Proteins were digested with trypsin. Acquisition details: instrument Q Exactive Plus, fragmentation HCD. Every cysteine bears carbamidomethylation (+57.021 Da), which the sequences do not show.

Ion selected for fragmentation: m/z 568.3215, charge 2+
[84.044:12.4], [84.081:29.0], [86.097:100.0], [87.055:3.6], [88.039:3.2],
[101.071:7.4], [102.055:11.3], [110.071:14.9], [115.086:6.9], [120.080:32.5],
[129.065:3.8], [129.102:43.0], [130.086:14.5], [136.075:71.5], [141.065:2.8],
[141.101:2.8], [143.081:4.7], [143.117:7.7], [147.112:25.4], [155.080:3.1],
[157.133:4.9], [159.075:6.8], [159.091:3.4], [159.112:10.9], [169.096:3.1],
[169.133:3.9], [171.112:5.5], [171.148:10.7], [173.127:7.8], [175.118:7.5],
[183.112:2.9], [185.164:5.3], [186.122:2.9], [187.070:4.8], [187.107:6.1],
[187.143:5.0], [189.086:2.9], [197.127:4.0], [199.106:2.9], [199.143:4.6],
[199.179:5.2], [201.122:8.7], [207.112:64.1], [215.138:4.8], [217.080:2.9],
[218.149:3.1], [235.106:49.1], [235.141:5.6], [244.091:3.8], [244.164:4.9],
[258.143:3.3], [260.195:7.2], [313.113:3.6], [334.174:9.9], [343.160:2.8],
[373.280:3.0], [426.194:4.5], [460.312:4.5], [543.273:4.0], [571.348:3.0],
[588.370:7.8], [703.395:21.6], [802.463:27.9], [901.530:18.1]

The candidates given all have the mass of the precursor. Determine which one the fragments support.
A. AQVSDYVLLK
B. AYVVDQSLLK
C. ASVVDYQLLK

B. Matched b and y ions by option: 3 for A, 10 for B and 5 for C.

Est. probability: 0.99
Interpreted peaks: imm(Q-17) (84.044); imm(K-17) (84.081); imm(L/I) (86.097); imm(D) (88.039); imm(Q) (101.071); y1-18 (129.102); y1-17 (130.086); imm(Y) (136.075); y1 (147.112); internal VV-28 (171.148); internal SL-28 (173.127); internal SL-18 (183.112); internal VV (199.143); internal SL (201.122); a2 (207.112); b2 (235.106); internal DQ (244.091); y2 (260.195); b3 (334.174); internal VDQ (343.160); y3 (373.280); y4 (460.312); y5-17 (571.348); y5 (588.370); y6 (703.395); y7 (802.463); y8 (901.530)